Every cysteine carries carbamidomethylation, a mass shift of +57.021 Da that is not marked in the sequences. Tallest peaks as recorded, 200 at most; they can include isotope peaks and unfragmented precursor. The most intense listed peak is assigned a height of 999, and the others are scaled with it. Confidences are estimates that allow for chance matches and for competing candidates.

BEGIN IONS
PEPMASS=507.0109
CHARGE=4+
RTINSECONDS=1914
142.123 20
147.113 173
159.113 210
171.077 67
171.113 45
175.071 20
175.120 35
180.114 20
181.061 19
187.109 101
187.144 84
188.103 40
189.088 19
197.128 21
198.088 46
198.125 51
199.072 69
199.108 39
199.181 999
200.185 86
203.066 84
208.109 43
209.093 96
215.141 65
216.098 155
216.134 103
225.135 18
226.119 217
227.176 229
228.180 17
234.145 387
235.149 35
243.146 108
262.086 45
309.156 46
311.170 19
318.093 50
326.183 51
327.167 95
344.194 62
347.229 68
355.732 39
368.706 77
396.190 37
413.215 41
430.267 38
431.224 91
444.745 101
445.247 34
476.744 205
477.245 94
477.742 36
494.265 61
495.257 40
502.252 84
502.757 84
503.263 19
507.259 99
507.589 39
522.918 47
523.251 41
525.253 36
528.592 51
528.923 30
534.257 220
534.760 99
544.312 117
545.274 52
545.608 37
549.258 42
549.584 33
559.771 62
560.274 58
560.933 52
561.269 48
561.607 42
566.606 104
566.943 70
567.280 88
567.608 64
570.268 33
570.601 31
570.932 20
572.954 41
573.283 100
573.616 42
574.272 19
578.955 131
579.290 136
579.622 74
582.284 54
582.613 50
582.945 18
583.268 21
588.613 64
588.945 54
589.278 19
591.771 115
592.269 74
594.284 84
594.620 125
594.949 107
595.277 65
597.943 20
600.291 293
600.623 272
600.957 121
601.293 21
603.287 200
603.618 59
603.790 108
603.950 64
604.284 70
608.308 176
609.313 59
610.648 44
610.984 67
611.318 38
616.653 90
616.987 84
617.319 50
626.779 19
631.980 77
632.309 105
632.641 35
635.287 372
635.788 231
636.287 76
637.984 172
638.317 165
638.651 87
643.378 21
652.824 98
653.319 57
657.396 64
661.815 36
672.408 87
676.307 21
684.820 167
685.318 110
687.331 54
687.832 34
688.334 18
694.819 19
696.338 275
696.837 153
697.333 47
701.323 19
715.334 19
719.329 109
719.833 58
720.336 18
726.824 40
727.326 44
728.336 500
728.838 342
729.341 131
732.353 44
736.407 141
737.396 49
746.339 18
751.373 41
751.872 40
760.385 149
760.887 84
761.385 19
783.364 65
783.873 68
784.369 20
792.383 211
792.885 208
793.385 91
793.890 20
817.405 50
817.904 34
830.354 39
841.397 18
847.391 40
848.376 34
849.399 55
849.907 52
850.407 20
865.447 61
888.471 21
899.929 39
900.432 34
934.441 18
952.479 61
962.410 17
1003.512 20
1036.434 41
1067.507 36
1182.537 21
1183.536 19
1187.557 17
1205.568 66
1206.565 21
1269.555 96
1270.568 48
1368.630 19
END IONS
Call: LLTNKSVSDDSEKNM[+15.9949]ISK, 0.99
PTMs: oxidation on M15; Formula: C83H145N23O33S; Theoretical neutral mass: 2024.0096 Da; Share of listed intensity explained: 70%; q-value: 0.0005
Assignments: 147.113 y1, 234.145 y2, 347.229 y3, 494.265 y4, 608.308 y5, 736.407 y6, 368.706 y6++, 865.447 y7, 952.479 y8, 476.744 y8++, 1067.507 y9, 534.257 y9++, 1182.537 y10, 591.771 y10++, 1269.555 y11, 635.287 y11++, 1368.630 y12, 684.820 y12++, 728.336 y13++, 792.383 y14++, 528.592 y14+++, 849.399 y15++, 566.606 y15+++, 899.929 y16++, 600.291 y16+++, 637.984 y17+++, 227.176 b2, 657.396 b6, 216.134 y2-H2O, 430.267 y4-CH4SO, 544.312 y5-CH4SO, 672.408 y6-CH4SO, 444.745 y8-CH4SO++, 1003.512 y9-CH4SO, 525.253 y9-H2O++, 559.771 y10-CH4SO++, 1205.568 y11-CH4SO, 603.287 y11-CH4SO++, 626.779 y11-NH3++, 652.824 y12-CH4SO++, 676.307 y12-NH3++, 696.338 y13-CH4SO++, 719.329 y13-H2O++, 760.385 y14-CH4SO++, 817.405 y15-CH4SO++, 199.181 a2, 502.757 prec-NH3++++, 159.113 internal SV-CO, 175.071 internal SD-CO, 187.109 internal SV, 187.144 internal LT-CO, 188.103 internal TN-CO, 197.128 internal LT-H2O, 198.088 internal TN-H2O, 203.066 internal SD, 215.141 internal LT, 216.098 internal TN, 243.146 internal NK, 262.086 internal NM[+15.9949], 318.093 internal SDD, 326.183 internal TNK-H2O, 344.194 internal TNK, 431.224 internal TNKS, 503.263 internal KNM[+15.9949]I, 200.185 a2 13C, 228.180 b2 13C, 235.149 y2 13C, 445.247 y8-CH4SO++ 13C, 477.245 y8++ 13C, 528.923 y14+++ 13C, 534.760 y9++ 13C, 560.274 y10-CH4SO++ 13C, 566.943 y15+++ 13C, 567.280 y15+++ 13C2, 592.269 y10++ 13C, 600.623 y16+++ 13C, 600.957 y16+++ 13C2, 601.293 y16+++ 13C3, 603.790 y11-CH4SO++ 13C, 609.313 y5 13C, 635.788 y11++ 13C, 636.287 y11++ 13C2, 638.317 y17+++ 13C, 638.651 y17+++ 13C2, 685.318 y12++ 13C, 696.837 y13-CH4SO++ 13C, 697.333 y13-CH4SO++ 13C2, 719.833 y13-H2O++ 13C, 720.336 y13-H2O++ 13C2, 728.838 y13++ 13C, 729.341 y13++ 13C2, 760.887 y14-CH4SO++ 13C, 761.385 y14-CH4SO++ 13C2, 792.885 y14++ 13C, 793.385 y14++ 13C2, 793.890 y14++ 13C3, 817.904 y15-CH4SO++ 13C, 849.907 y15++ 13C, 850.407 y15++ 13C2, 900.432 y16++ 13C, 1183.536 y10 13C, 1206.565 y11-CH4SO 13C, 1270.568 y11 13C

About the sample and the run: Organisms in this study: Homo sapiens and Mus musculus. The study maps the composition of the excitatory synapse by proteomics of postsynaptic density (PSD) preparations from human iPSC-derived induced neurons and third-trimester fetal human cortex. It also maps the interactors of the neurodevelopmental disorder proteins CUL3 and DDX3X by immunoprecipitation from adult mouse cortex, with IgG as control. Recorded for this sample: material: cortex; genotype: wild type; treatment: immunoprecipitation with anti-CUL3; time: adult; extract: immunoprecipitate. Protease used: trypsin. Which instrument and fragmentation? Q Exactive and HCD.